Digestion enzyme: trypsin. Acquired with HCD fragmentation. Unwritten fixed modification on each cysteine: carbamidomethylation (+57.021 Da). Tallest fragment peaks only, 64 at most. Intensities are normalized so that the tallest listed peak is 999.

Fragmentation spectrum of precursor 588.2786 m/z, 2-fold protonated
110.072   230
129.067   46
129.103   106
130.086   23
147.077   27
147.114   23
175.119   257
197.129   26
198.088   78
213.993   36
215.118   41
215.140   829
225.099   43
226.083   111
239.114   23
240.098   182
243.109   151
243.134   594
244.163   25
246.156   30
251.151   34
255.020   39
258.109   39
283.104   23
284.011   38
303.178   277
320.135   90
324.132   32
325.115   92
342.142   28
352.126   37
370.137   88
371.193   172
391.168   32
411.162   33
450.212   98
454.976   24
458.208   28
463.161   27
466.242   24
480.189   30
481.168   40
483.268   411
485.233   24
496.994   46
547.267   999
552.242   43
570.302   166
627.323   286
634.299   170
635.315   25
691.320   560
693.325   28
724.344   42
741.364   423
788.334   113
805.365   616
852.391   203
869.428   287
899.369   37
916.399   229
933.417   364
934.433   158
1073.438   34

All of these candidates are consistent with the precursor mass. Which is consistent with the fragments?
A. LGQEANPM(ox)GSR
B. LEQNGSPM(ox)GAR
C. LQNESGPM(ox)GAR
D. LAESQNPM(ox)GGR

Answer: B
Matched b and y ions by option: 1 for A, 12 for B, 7 for C and 1 for D.

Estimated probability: 0.99
Peak annotations: 547.267: y(5), 215.140: a(2), 805.365: y(8), 243.134: b(2), 691.320: y(7), 741.364: y(8)-CH4SO, 483.268: y(5)-CH4SO, 933.417: y(9), 869.428: y(9)-CH4SO, 627.323: y(7)-CH4SO, 303.178: y(3), 175.119: y(1), 916.399: y(9)-NH3, 240.098: internal EQ-H2O, 371.193: b(3), 634.299: y(6), 570.302: y(6)-CH4SO, 243.109: internal QN, 788.334: y(8)-NH3, 450.212: y(4), 129.067: internal GA, 258.109: internal EQ, 246.156: y(2), 458.208: y(9)-H2O^2, 485.233: b(4)